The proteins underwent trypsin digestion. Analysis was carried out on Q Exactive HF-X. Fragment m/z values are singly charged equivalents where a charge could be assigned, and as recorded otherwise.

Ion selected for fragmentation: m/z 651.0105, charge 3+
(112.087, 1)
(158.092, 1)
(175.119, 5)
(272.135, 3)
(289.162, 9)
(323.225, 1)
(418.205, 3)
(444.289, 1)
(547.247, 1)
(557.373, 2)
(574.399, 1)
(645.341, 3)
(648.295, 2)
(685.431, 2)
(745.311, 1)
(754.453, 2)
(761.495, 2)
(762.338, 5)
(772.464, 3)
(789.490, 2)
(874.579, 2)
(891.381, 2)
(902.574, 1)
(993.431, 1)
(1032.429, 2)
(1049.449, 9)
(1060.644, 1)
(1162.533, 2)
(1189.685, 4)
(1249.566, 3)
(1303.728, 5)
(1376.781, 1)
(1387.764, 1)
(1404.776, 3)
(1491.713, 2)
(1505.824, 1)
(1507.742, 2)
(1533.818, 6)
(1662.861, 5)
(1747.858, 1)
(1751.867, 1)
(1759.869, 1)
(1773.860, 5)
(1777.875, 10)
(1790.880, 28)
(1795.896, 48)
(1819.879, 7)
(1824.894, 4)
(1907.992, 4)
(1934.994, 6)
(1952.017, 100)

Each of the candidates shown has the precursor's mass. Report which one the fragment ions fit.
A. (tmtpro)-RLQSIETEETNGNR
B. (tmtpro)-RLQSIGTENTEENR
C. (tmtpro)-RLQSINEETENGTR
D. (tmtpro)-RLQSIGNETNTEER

(tmtpro)-RLQSIGTENTEENR, candidate B. A count of matched b and y ions gives 9 for A, 19 for B, 7 for C and 9 for D.

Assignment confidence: 99%
Peak assignments: 175.119 y1 | 289.162 y2 | 418.205 y3 | 547.247 y4 | 648.295 y5 | 762.338 y6 | 891.381 y7 | 1049.449 y9 | 1162.533 y10 | 1249.566 y11 | 574.399 b2 | 789.490 b4 | 902.574 b5 | 1060.644 b7 | 1189.685 b8 | 1303.728 b9 | 1404.776 b10 | 1533.818 b11 | 1662.861 b12 | 158.092 y1-NH3 | 272.135 y2-NH3 | 745.311 y6-NH3 | 1032.429 y9-NH3 | 557.373 b2-NH3 | 685.431 b3-NH3 | 772.464 b4-NH3 | 1759.869 b13-NH3 | 761.495 a4 | 874.579 a5 | 1376.781 a10 | 1505.824 a11 | 645.341 p-NH3+++ | 112.087 imm R-NH3